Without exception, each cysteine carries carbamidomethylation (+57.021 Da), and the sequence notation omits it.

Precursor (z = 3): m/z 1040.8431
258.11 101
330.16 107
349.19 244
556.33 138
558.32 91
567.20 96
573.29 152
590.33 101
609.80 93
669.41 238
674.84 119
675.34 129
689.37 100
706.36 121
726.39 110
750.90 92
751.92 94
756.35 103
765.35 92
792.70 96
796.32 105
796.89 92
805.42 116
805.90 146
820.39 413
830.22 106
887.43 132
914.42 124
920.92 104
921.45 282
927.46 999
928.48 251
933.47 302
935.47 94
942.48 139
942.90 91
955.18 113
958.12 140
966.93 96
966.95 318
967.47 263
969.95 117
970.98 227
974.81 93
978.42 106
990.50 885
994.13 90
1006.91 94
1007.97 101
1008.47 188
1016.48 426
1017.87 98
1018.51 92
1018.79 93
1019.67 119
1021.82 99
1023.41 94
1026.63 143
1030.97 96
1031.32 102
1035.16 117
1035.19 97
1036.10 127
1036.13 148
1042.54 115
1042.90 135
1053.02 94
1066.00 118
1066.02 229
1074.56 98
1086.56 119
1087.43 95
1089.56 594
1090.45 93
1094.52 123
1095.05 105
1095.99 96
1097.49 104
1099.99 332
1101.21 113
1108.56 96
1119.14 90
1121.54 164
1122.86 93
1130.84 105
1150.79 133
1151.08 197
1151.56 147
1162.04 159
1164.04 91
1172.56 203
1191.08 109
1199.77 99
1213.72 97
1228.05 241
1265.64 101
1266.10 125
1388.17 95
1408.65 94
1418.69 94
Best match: TDIILIEGNHNFNQYCVVGLDDLQMAK [99%]
Molecular formula: C136H214N36O44S2; Mass error: +0.6 ppm; Intensity explained: 33%; Source protein: DRTGG domain-containing protein (NEF87_001707, A0ABY6HPJ4); Organism: Candidatus Lokiarchaeum; Neutral mass: 3119.507 Da; Order taken from the database: T1-L5, G8-H10, N11-Y15, L23-Q24, M25-K27
Matched peaks:
- y9, 990.50
- y10, 1089.56
- b17(2+), 1016.48
- y7, 820.39
- b16(2+), 966.95
- y8, 933.47
- y3, 349.19
- b6, 669.41
- b18(2+), 1066.02
- b20(2+), 1151.08
- y17(2+) 13C, 1008.47
- y20(2+), 1162.04
- b5, 556.33
- b12-H2O(2+), 675.34
- b22(2+), 1266.10
- b19(2+), 1094.52
- y12(2+), 674.84
- p-NH3(3+), 1035.16
- y5, 590.33
- y17(2+), 1007.97
- b14-NH3(2+), 796.89

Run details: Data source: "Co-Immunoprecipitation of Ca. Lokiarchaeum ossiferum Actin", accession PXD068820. Biological source: Candidatus Lokiarchaeum ossiferum. Sample conditions: material: formaldehyde-crosslinked cell lysate; treatment: IgG beads (control); extract: immunoprecipitation, on-bead digest. Proteolytic enzyme: trypsin. Instrument | timsTOF HT.